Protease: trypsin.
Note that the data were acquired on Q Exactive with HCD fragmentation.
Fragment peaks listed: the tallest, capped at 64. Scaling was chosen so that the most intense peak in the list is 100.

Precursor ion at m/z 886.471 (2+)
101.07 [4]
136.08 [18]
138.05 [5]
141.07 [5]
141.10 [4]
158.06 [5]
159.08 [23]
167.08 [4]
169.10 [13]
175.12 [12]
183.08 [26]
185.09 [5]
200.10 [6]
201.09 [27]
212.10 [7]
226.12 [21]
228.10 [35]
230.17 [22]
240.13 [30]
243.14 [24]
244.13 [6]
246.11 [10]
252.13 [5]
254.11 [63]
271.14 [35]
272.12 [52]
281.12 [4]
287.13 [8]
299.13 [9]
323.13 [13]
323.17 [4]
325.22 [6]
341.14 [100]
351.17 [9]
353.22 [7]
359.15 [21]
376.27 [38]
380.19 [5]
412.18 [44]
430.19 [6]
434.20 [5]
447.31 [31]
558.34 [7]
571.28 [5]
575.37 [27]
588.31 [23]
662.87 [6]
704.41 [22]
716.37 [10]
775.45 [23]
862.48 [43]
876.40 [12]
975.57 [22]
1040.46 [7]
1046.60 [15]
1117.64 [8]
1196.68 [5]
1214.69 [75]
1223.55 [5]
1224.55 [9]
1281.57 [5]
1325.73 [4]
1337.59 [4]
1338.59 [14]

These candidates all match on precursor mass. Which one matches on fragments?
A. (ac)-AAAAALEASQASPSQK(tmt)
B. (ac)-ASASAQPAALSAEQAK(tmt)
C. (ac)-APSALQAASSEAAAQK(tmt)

B, i.e. (ac)-ASASAQPAALSAEQAK(tmt). Matched b and y ions: 3 for A, 14 for B and 2 for C.

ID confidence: 0.99
Explained peaks: [(376.27, "y1"), (447.31, "y2"), (575.37, "y3"), (704.41, "y4"), (775.45, "y5"), (862.48, "y6"), (975.57, "y7"), (1046.60, "y8"), (1117.64, "y9"), (1214.69, "y10"), (201.09, "b2"), (272.12, "b3"), (359.15, "b4"), (430.19, "b5"), (558.34, "y3-NH3"), (1196.68, "y10-H2O"), (1325.73, "y11-NH3"), (662.87, "y11-H2O^2"), (183.08, "b2-H2O"), (254.11, "b3-H2O"), (341.14, "b4-H2O"), (412.18, "b5-H2O"), (244.13, "a3"), (141.07, "int(SA-H2O)"), (141.10, "int(PA-CO)"), (159.08, "int(SA)"), (169.10, "int(PA)"), (200.10, "int(AQ)"), (226.12, "int(QP)"), (228.10, "int(SAS-H2O)"), (240.13, "int(PAA)"), (246.11, "int(SAS)"), (287.13, "int(SAQ)"), (353.22, "int(PAAL)"), (101.07, "immonium Q"), (230.17, "cleaved tag")]